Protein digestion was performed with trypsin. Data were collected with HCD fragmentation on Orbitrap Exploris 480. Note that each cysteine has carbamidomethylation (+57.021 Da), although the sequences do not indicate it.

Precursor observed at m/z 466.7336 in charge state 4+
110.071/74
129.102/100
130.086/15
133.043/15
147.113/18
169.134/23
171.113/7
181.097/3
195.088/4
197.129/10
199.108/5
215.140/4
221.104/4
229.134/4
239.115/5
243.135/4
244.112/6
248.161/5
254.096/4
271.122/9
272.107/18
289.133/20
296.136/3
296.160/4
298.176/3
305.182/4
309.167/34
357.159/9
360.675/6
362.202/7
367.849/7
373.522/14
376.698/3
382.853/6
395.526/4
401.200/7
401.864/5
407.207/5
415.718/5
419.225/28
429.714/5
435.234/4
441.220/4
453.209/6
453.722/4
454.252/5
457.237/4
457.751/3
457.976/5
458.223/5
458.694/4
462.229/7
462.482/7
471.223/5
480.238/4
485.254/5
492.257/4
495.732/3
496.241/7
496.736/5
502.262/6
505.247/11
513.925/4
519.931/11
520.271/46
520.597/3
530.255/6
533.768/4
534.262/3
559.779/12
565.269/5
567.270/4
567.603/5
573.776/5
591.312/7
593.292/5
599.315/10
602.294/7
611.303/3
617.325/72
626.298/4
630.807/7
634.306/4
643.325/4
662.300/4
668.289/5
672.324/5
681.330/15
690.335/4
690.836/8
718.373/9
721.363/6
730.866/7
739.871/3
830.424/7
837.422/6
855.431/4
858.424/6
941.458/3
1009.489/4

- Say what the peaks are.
  147.113 (y1+); 248.161 (y2+); 305.182 (y3+); 362.202 (y4+); 419.225 (y5+); 520.271 (y6+); 617.325 (y7+); 309.167 (y7++); 718.373 (y8+); 855.431 (y9+); 611.303 (y12++); 690.335 (y14++); 739.871 (y15++); 289.133 (b2+); 485.254 (b4+); 643.325 (b6+); 441.220 (b8++); 1009.489 (b9+); 505.247 (b9++); 573.776 (b10++); 382.853 (b10+++); 129.102 (y1-H2O+); 130.086 (y1-NH3+); 502.262 (y6-H2O+); 599.315 (y7-H2O+); 837.422 (y9-H2O+); 533.768 (y11-H2O++); 534.262 (y11-NH3++); 602.294 (y12-H2O++); 630.807 (y13-H2O++); 681.330 (y14-H2O++); 730.866 (y15-H2O++); 271.122 (b2-H2O+); 272.107 (b2-NH3+); 626.298 (b6-NH3+); 496.241 (b9-H2O++); 496.736 (b9-NH3++); 565.269 (b10-NH3++); 462.229 (precursor-H2O++++); 462.482 (precursor-NH3++++); 169.134 (PV-CO internal); 171.113 (TP-CO internal); 181.097 (TP-H2O internal); 195.088 (GH internal); 197.129 (PV internal); 199.108 (TP internal); 221.104 (HT-H2O internal); 239.115 (HT internal); 296.136 (TGH internal); 298.176 (PVT internal); 357.159 (CPV internal); 471.223 (PTGGGT internal); 492.257 (PVTGH internal); 110.071 (imm(H)); 133.043 (imm(C(cam)))

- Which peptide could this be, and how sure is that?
  1. KCPVTGHTQHTPTGGGTK - almost certain, 99%

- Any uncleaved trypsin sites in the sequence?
  1, after K1.

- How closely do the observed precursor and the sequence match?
  Referenced to the computed m/z of 466.7337, the error is -0.2 ppm.